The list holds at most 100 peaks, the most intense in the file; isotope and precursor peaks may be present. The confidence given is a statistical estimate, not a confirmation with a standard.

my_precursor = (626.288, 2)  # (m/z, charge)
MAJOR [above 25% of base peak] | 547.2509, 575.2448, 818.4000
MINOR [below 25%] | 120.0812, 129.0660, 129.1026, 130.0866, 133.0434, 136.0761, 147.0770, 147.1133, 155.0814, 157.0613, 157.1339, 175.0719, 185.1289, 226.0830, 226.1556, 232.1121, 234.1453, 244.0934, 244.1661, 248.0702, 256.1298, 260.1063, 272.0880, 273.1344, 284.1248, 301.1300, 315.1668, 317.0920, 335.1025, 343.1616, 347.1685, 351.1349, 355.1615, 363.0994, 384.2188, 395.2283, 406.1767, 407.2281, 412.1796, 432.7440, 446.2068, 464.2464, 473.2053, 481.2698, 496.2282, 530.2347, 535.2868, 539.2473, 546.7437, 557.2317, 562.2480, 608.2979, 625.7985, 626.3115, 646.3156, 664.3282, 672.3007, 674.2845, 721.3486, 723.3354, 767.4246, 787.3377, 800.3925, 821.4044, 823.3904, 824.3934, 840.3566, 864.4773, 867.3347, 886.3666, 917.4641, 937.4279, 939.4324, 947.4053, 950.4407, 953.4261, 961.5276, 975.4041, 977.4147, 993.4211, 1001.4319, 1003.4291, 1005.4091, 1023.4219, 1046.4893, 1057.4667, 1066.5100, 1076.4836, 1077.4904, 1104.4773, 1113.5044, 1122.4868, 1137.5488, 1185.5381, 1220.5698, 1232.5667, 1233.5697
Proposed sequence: SSC(cam)VPGEAGYPK, probability 0.99
Modified residues: carbamidomethylation on C3 | Calculated mass: 1250.5601 Da | Share of listed intensity explained: 44% | Precursor neutral mass: 1250.561 Da | Order not fixed by the main ion series: none
Marked peaks:
129.1026: y1-18
130.0866: y1-17
133.0434: Imm-C(cam)
136.0761: Imm-Y
147.0770: a2
147.1133: y1
157.0613: b2-18
175.0719: b2
226.1556: y2-18
244.1661: y2
284.1248: int(PGE)
317.0920: b3-18
335.1025: b3
355.1615: int(PGEA)
407.2281: y3
412.1796: int(PGEAG)
464.2464: y4
535.2868: y5
539.2473: y10(2+)
575.2448: int(PGEAGY)
646.3156: y6-18
664.3282: y6
721.3486: y7
800.3925: y8-18
818.4000: y8
917.4641: y9

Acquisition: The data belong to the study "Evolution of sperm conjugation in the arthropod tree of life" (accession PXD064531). Experimental condition: organism: Cuerna striata; material: spermatostyles (pooled from several males); extract: SDS-PAGE gel slice, in-gel tryptic digest; fraction: gel slice 4. Enzyme used for proteolysis: trypsin. The instrument was Orbitrap Fusion Lumos.